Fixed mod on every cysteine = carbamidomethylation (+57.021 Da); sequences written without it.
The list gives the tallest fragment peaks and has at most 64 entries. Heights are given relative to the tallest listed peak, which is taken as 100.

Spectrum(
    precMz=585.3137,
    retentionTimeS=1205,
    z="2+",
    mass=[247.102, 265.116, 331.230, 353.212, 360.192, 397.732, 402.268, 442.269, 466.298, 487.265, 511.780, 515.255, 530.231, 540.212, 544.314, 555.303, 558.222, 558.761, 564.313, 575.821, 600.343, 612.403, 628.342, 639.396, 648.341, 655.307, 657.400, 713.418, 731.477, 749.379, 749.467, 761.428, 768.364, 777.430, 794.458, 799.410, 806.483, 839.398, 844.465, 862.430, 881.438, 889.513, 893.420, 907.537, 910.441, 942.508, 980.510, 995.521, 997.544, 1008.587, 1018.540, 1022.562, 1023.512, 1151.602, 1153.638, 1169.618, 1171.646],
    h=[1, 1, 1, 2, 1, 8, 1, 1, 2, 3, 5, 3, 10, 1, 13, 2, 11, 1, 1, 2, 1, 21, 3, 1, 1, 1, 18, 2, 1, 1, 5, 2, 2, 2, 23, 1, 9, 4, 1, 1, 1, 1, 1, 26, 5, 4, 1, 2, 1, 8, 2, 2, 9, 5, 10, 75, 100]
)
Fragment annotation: 331.230 -> y(3); 402.268 -> y(4); 466.298 -> internal-PIAAL; 511.780 -> y(10)²⁺; 530.231 -> a(5); 540.212 -> b(5)-H2O; 558.222 -> b(5); 612.403 -> y(6); 749.467 -> y(7); 768.364 -> b(7); 806.483 -> y(8); 839.398 -> b(8); 889.513 -> y(9)-H2O; 907.537 -> y(9); 910.441 -> b(9); 995.521 -> a(10); 1022.562 -> y(10); 1023.512 -> b(10); 1169.618 -> precursor
Shortlist:
1) FDTGHPIAALK 0.99
Modified residues: none; Formula: C54H84N14O15; Theoretical neutral mass: 1168.6241 Da; Share of listed intensity explained: 45%; Protein match: Homoserine dehydrogenase (PDIGIT_LOCUS13786, A0A9W4UR41); Location: 315-325; Taxon: Periconia digitata; Observed mass: 1168.613 Da; Stretches of unproven order: P6-I7

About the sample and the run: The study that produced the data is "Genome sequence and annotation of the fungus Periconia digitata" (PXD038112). Sample origin: Periconia digitata. Experimental condition: strain: Y3 (CNCM I-4278); material: mycelium. Digestion was done with trypsin. Spectra were acquired on timsTOF Pro.